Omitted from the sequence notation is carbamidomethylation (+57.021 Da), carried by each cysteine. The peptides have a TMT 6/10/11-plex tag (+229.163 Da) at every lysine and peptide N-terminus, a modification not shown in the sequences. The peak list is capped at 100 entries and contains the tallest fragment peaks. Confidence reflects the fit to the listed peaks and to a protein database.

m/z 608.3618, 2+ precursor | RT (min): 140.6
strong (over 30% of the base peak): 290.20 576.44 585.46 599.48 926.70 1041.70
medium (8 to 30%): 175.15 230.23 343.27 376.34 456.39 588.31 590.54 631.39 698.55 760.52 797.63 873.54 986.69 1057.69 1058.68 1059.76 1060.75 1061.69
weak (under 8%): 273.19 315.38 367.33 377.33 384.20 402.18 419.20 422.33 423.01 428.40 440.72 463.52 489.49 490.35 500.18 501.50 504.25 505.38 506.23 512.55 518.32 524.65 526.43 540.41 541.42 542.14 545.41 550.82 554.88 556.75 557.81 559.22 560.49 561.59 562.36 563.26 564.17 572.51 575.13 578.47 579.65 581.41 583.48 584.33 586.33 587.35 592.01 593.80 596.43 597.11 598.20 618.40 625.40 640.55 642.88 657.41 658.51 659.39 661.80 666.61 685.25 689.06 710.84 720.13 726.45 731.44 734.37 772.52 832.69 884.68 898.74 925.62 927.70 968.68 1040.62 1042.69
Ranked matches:
  LLQ(+0.98)LVEDR, probability 0.99
Mods: deamidation on Q3 | Molecular formula: C51[13C]4H95N12[15N]O17 | Explained intensity: 51% | Bonds covered: 7 of 7 | From protein: Probable ATP-dependent RNA helicase DDX5 (DDX5, P17844) | Location: 471-478 | Neutral mass: 1214.709 Da | Residues the ladder does not order: none
Peak assignments: y1 = 175.15, y2-NH3 = 273.19, y2 = 290.20, a1 = 315.38, b1 = 343.27, y3-NH3 = 402.18, y3 = 419.20, a2 = 428.40, b2 = 456.39, y4 = 518.32, b3 = 585.46, b3 13C = 586.33, prec-H2O(2+) = 599.48, y5 = 631.39, b4 = 698.55, y6 = 760.52, b5 = 797.63, y7 = 873.54, b6 = 926.70, b6 13C = 927.70, b7 = 1041.70, b7 13C = 1042.69

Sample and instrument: Derived from Homo sapiens. The sample: run type: fraction series; strain: Jurkat; material: cells; health: T-cell acute lymphoblastic leukemia cell line; time: 4 hours; tmt channels: vehicle (DMSO) x3, ALV1 1 µM, ALV2 1 µM; fraction: 17. Digestion of the proteins employed trypsin. MS/MS on Orbitrap Fusion Lumos, fragmentation by CID. The fragment scans are low resolution (about ±0.5 m/z).